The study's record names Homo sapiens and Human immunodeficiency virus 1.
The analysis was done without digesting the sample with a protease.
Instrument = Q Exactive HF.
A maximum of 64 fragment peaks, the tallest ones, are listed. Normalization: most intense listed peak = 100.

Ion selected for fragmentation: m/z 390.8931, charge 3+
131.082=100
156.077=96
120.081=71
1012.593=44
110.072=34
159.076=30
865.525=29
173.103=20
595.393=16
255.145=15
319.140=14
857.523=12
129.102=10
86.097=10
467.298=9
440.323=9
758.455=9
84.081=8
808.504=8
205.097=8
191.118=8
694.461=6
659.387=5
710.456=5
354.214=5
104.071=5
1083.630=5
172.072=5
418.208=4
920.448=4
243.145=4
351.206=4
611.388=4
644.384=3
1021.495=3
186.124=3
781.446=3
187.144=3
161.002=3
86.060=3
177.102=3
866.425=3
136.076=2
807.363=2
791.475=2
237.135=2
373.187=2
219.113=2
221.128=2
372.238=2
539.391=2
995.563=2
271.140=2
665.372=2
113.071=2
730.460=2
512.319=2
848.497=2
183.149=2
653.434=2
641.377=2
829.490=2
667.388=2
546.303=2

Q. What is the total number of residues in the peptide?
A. 11 residues long.

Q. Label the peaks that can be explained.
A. 156.077 [y1], 255.145 [y2], 354.214 [y3], 467.298 [y4], 595.393 [y5], 694.461 [y6], 808.504 [y7], 865.525 [y8], 1012.593 [y9], 1083.630 [y10], 159.076 [b2], 237.135 [y2-H2O], 791.475 [y7-NH3], 848.497 [y8-NH3], 995.563 [y9-NH3], 131.082 [a2], 172.072 [int GN], 177.102 [int FG-CO], 191.118 [int AF-CO], 205.097 [int FG], 219.113 [int AF], 271.140 [int GNV], 319.140 [int FGN], 418.208 [int FGNV], 440.323 [int VKLV], 84.081 [imm. K-NH3], 86.097 [imm. L/I], 110.072 [imm. H], 120.081 [imm. F]

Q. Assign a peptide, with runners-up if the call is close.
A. SAFGNVKLVVH
Certainty: 99%

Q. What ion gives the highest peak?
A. The peak at m/z 131.082 is assigned to a2, which represents the first 2 residues (SA), charge 1+, minus CO.